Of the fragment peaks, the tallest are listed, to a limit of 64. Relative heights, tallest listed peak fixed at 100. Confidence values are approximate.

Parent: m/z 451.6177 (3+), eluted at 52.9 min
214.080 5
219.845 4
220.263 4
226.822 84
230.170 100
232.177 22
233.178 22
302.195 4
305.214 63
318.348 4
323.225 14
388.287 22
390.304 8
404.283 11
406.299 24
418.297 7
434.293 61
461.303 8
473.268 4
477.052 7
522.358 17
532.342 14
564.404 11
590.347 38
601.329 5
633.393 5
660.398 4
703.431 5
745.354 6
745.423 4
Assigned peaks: intact tag = 305.214, y1-NH3+ = 434.293, b3+ = 590.347, y2+ = 522.358, b1+ = 404.283, b2+ = 461.303, y3-NH3+ = 633.393, b4+ = 703.431
Peptide call: (tmtpro)-VGELQAK(tmtpro)
Conf.: very likely
Molecular formula: C48[13C]14H107N11[15N]4O17; Precursor mass error: -0.6 ppm; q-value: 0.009; Order taken from the database: A6-K7

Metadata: The peptides result from digestion with trypsin. Spectrometer: Orbitrap Fusion Lumos.